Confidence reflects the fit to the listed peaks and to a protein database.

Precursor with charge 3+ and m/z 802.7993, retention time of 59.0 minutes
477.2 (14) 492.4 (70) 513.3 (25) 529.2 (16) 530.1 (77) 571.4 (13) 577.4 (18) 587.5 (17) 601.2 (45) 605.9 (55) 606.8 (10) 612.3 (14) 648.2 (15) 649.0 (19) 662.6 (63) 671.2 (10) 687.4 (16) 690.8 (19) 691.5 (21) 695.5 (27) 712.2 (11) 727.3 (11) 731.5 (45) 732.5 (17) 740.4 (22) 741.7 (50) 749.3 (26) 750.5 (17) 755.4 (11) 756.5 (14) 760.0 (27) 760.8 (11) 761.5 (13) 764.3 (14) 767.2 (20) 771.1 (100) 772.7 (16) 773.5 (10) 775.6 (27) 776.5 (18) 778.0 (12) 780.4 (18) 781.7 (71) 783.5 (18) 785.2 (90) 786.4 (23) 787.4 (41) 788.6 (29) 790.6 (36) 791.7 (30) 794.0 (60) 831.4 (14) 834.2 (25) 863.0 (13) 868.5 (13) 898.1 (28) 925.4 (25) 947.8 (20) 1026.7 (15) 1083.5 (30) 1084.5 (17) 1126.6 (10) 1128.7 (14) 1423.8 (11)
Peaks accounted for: y_5 = 513.3 | y_6 +V = 612.3 | y_8 +GA = 740.4 | y_10 +GQ = 925.4 | y_12 +GT = 1083.5 | y_15 +K[+42.0106]GL = 1423.8 | b_1 +[+229.1629]-K[+229.1629] = 587.5 | b_3 +PA = 755.4 | b_5(2+) +LD = 492.4 | b_6(2+) +K[+42.0106] = 577.4 | b_7(2+) +G = 605.9 | b_8(2+) +L = 662.6 | b_10(2+) +GT = 741.7 | b_12(2+) +GQ = 834.2 | b_13(2+) +G = 863.0 | b_14(2+) +A = 898.1 | b_15(2+) +V = 947.8 | y_9 or b_4 = 868.5 | y_12 M+1 = 1084.5
Possible identities: {"[+229.1629]-K[+229.1629]PALDK[+42.0106]GLGTGQGAVSGPPR": "99%"}
Modified residues: a TMT 6/10/11-plex tag on the N-terminus, a TMT 6/10/11-plex tag on K1 and acetylation on K6
Formula: C100[13C]8H182N28[15N]2O31
Precursor mass error: -1.5 ppm
Intensity explained: 31%
Residues whose order the peaks leave open: P2-A3, L4-D5, G9-T10, G11-Q12, S16-R20

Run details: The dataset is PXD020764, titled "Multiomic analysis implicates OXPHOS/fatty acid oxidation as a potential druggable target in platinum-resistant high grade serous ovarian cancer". Organism of origin: Homo sapiens. Digestion was done with trypsin. For these measurements the instrument was Orbitrap Fusion and fragmentation was done by CID. Low-resolution MS/MS; allow 0.5 m/z on fragment masses.